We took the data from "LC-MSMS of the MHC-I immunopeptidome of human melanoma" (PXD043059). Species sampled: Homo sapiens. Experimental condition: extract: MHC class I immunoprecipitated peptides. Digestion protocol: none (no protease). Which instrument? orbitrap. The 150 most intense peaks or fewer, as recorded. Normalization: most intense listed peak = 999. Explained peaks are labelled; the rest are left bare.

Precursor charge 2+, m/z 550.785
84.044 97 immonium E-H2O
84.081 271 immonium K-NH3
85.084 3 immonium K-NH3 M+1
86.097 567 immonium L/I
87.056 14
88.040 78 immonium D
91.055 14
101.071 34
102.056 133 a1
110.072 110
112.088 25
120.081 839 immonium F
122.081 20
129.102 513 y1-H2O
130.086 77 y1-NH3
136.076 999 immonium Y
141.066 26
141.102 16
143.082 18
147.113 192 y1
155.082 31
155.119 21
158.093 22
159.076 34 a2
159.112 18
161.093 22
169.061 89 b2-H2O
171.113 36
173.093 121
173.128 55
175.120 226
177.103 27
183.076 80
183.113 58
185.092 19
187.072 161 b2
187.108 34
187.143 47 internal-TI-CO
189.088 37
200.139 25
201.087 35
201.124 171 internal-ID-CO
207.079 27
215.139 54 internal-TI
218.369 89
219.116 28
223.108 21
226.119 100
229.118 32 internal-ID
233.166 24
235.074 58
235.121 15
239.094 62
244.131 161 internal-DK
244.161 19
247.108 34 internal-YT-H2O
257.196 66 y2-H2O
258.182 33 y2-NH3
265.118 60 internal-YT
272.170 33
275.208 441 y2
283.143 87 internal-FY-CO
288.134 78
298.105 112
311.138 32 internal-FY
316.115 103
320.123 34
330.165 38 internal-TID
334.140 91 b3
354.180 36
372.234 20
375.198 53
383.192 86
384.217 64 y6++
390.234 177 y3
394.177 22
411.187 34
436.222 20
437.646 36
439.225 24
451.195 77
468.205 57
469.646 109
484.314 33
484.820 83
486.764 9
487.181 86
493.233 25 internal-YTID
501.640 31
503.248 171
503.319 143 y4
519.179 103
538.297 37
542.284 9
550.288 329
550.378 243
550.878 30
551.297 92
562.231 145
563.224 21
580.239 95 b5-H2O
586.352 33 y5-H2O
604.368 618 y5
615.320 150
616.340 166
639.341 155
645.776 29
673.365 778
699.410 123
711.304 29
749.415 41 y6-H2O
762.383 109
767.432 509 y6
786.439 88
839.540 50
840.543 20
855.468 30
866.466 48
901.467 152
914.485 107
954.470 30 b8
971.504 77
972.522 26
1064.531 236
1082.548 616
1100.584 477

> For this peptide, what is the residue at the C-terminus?
Lysine (K)

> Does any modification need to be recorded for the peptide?
No reportable modification.

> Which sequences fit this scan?
EGFYTIDKK
Confidence in the match: 99%

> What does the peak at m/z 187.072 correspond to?
The peak at m/z 187.072 is the ion b2, which here means the first 2 residues (EG), charge 1+.

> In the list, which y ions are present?
y1, y2, y3, y4, y5 and y6.

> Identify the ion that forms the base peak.
The ion at m/z 136.076 is immonium Y, corresponding to the immonium ion of tyrosine.